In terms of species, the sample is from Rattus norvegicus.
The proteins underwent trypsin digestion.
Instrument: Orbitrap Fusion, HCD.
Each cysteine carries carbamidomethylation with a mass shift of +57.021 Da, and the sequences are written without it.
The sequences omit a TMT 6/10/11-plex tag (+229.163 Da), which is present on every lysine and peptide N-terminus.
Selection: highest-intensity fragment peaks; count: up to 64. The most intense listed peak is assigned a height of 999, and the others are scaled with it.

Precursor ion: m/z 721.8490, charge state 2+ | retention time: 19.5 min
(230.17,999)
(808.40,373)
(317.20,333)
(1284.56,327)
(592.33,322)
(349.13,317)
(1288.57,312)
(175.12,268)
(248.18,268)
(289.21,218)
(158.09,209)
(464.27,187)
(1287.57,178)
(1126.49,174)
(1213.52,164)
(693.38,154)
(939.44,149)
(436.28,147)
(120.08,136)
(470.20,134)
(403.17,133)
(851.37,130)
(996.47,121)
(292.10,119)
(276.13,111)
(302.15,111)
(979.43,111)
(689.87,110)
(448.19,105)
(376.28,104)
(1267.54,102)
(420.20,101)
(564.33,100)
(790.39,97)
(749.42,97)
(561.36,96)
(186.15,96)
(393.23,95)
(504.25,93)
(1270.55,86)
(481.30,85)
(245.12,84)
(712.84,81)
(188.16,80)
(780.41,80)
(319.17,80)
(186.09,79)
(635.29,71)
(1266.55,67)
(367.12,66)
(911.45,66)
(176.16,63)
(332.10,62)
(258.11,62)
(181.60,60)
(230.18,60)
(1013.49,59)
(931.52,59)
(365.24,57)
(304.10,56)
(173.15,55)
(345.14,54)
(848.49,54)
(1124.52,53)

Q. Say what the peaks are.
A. y(1) +R at 175.12 | y(3) +GS at 319.17 | y(5) +GQ at 504.25 | y(6) +M at 635.29 | y(8) +ES at 851.37 | y(9) +Q at 979.43 | y(10) +F at 1126.49 | b(1) +S at 317.20 | b(2) +F at 464.27 | b(3) +Q at 592.33 | b(5) +ES at 808.40 | b(6) +M at 939.44 | b(7) +G at 996.47 | b(8) +Q at 1124.52 | y(1)-NH3 at 158.09 | y(2)-NH3 at 245.12 | y(3)-NH3 at 302.15 | b(5)-H2O at 790.39 | a(1) at 289.21 | a(2) at 436.28 | a(3) at 564.33 | a(5) at 780.41 | a(6) at 911.45 | precursor-H2O 2+ at 712.84 | int GQ at 186.09 | int QE at 258.11 | int FQ at 276.13 | int QES at 345.14 | immonium F at 120.08 | whole tag at 230.17

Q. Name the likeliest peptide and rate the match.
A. SFQESMGQGSR [99%]

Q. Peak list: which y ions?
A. y1, y3, y5, y6, y8, y9 and y10.

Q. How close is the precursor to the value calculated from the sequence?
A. Error in ppm: +0.8 (calculated m/z 721.8484).